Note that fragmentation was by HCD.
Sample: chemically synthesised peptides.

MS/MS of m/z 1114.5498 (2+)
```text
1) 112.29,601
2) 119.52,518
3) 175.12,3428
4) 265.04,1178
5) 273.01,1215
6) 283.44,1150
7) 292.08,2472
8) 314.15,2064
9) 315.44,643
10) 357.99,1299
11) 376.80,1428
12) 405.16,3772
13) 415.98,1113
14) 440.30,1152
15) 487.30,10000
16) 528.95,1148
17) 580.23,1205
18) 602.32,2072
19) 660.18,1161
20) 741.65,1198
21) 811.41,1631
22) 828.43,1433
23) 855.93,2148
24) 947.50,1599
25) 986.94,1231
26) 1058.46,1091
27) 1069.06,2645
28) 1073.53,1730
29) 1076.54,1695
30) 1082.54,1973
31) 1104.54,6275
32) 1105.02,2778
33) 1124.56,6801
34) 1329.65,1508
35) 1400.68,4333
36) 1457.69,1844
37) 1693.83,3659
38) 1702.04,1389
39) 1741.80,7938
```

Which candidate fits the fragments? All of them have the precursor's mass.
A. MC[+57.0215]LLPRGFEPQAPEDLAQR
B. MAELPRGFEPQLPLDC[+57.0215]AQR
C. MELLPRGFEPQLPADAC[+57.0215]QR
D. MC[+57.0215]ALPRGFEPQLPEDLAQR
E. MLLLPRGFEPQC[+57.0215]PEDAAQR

(A)
Looking at matched b and y ions, we get 13 for A, 1 for B, 2 for C, 7 for D and 1 for E.

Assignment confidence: 99%
What each peak is: 175.12: y1, 487.30: y4, 602.32: y5, 1124.56: y10, 1457.69: y13, 855.93: y15(2+), 292.08: b2, 405.16: b3, 828.43: b7, 1104.54: b9, 1329.65: b11, 1400.68: b12, 1741.80: b15, 1693.83: y15-NH3, 811.41: b7-NH3, 1076.54: a9